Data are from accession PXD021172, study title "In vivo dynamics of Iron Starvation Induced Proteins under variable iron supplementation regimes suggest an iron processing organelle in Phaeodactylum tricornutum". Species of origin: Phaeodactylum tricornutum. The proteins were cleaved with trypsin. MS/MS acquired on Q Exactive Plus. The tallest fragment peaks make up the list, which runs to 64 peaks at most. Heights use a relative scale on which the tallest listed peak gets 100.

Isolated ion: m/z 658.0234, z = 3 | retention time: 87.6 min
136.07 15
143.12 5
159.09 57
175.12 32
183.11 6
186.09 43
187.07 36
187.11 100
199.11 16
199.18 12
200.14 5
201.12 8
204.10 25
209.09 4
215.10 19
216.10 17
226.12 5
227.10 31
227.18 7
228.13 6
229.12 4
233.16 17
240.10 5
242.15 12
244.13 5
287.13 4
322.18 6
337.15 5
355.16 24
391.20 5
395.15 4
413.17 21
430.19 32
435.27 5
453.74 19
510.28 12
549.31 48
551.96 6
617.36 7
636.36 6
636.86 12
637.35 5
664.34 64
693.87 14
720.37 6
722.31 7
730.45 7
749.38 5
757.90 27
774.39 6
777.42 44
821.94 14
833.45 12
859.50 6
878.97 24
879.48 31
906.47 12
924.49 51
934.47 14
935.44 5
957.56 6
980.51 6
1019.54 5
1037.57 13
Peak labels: 204.10 = y2 +QG | 430.19 = y4 +PE | 391.20 = b3 +FKD | 617.36 = b5 +LL | 730.45 = b6 +L | 957.56 = b8 +QV | 186.09 = y2-H2O | 187.07 = y2-NH3 | 413.17 = y4-NH3 | 244.13 = b4-NH3++ | 159.09 = imm. W
Top hit: FKDLLLQVLNTAWPEQG
Probability correct: 90%
Formula: C92H142N22O26
Calculated mass: 1971.0466 Da
Precursor mass error: +0.9 ppm
Share of listed intensity explained: 22%
Cleavages seen: 6 of 16
Protein: Annexin (PTTT1_LOCUS43876, A0A8J9TVY7)
Protein positions: 317-333